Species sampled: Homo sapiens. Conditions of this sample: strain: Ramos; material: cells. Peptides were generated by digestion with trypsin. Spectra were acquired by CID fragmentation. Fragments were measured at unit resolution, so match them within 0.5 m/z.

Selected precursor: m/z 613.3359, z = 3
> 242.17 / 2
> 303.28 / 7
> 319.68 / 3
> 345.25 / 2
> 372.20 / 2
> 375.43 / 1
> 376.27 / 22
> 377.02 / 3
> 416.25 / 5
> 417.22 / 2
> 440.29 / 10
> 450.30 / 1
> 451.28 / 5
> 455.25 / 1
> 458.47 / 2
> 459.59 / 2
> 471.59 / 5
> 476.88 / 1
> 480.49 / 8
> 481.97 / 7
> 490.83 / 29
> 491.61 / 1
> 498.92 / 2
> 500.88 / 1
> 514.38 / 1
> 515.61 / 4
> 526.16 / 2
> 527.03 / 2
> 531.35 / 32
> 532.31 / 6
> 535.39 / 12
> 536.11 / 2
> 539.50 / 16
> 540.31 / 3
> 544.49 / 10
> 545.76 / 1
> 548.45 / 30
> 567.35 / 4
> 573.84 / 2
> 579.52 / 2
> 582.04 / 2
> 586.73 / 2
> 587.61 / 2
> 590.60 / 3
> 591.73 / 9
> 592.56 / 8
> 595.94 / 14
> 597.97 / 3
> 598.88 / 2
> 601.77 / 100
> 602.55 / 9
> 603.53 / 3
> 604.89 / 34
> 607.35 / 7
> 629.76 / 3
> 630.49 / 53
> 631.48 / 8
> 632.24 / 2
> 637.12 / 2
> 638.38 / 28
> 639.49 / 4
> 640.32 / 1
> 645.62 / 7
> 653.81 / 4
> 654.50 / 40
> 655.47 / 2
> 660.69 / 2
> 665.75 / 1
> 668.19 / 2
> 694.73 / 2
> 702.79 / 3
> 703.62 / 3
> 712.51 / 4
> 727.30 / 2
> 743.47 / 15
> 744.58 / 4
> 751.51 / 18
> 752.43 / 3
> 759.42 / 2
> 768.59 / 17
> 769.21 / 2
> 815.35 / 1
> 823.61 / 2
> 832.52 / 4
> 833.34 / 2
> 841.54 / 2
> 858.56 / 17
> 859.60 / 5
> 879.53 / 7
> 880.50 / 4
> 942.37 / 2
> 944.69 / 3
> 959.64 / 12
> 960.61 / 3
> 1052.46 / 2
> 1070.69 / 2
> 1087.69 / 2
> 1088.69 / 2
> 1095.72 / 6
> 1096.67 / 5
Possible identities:
#1 [+304.2071]-MMALQTDIVDLQR (near certain)
Formula: C72[13C]7H137N19[15N]2O24S2 | Calculated mass: 1836.9762 Da | Bond coverage: 11 of 12 | Species: Homo sapiens
Peaks accounted for: y2 303.28, b4++ 376.27, y3 416.25, b5++ 440.29, y8++ 480.49, b6++ 490.83, y4 531.35, y4 iso1 532.31, y9-H2O++ 535.39, b7-H2O++ or a2 539.50, y9++ 544.49, b7++ 548.45, b2 567.35, b8-H2O++ 595.94, b8++ 604.89, y5 630.49, y5 iso1 631.48, b3 638.38, b3 iso1 639.49, b9++ 654.50, y6 743.47, y6 iso1 744.58, b4 751.51, b4 iso1 752.43, b11++ 768.59, b12++ 832.52, y7-NH3 841.54, y7 858.56, y7 iso1 859.60, b5 879.53, b5 iso1 880.50, y8 959.64, y8 iso1 960.61, b7 1095.72, b7 iso1 1096.67